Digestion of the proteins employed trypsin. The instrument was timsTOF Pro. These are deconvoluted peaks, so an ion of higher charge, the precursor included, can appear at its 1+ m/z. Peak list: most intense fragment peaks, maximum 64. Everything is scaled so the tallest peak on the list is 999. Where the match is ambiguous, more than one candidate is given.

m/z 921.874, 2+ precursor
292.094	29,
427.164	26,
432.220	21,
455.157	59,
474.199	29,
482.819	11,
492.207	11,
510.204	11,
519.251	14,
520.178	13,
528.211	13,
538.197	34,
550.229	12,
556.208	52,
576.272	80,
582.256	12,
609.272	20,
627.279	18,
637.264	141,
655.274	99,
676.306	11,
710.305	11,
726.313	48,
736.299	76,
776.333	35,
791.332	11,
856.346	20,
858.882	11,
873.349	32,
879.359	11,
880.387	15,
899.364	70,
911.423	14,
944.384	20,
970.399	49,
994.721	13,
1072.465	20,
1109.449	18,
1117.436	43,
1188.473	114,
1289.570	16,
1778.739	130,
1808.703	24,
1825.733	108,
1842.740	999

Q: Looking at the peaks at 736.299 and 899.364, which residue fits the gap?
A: The residue mass of tyrosine (Y) is 163.063, which matches the gap of 163.065.

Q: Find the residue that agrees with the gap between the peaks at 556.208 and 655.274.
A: Delta = 99.066; match: valine (V) (residue mass 99.068).

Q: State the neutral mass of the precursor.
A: 1841.733 Da = 2 × (m/z − 1.00728).

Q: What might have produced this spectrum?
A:
* SGM(+15.99)YTVAM(+15.99)AYC(+57.02)GSGNNK | almost certain

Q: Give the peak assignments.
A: 432.220 y(4) | 519.251 y(5) | 576.272 y(6) | 736.299 y(7) | 899.364 y(8) | 970.399 y(9) | 1117.436 y(10) | 1188.473 y(11) | 776.333 y(14)^2+ | 292.094 b(3) | 455.157 b(4) | 556.208 b(5) | 655.274 b(6) | 726.313 b(7) | 873.349 b(8) | 944.384 b(9) | 492.207 b(5)-64 | 538.197 b(5)-18 | 637.264 b(6)-18 | 880.387 b(9)-64 | 427.164 a(4) | 528.211 a(5) | 627.279 a(6) | 1842.740 precursor

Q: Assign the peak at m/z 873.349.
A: m/z 873.349 is identified as b(8), representing the first 8 residues (SGMYTVAM), charge 1+.